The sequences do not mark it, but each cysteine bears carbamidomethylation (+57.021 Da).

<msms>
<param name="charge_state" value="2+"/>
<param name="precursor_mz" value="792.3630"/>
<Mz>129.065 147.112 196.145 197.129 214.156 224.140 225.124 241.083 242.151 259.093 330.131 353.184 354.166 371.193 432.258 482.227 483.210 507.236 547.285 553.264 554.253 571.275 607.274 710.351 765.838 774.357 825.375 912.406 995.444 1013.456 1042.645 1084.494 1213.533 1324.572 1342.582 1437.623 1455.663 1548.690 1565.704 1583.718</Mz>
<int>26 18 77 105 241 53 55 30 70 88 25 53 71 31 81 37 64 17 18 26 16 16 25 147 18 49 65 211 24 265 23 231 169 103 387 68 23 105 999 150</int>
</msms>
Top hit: QIEEATSDYDREK 99%
Precursor error: +0.2 ppm
Cleavages seen: 11 of 12
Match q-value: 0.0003
Observed mass: 1582.711 Da
Order not fixed by the main ion series: R11-E12
Ions assigned: y11 (1342.58) | y8 (1013.46) | a2 (214.16) | y9 (1084.49) | y7 (912.41) | y10 (1213.53) | precursor (1583.72) | y5 (710.35) | y11-H2O (1324.57) | internal EE (259.09) | y3 (432.26) | b3-NH3 (354.17) | b2 (242.15) | b12 (1437.62) | y6 (825.38) | b4-NH3 (483.21) | b2-NH3 (225.12) | b2-H2O (224.14) | b3-H2O (353.18) | b4-H2O (482.23) | b3 (371.19) | internal EE-H2O (241.08) | b5-H2O (553.26) | internal EEA (330.13) | y10²⁺ (607.27) | y8-H2O (995.44) | y12 (1455.66) | y1 (147.11) | y4 (547.29) | y8²⁺ (507.24) | b5-NH3 (554.25) | b5 (571.28)

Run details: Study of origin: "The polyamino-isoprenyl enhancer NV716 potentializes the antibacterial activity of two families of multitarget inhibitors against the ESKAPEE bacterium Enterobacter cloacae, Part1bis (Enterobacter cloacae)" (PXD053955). Organism(s): Enterobacter cloacae. Digestion enzyme: trypsin. Instrument used: Q Exactive Plus. The software merged each recognised isotope cluster into one peak at charge 1.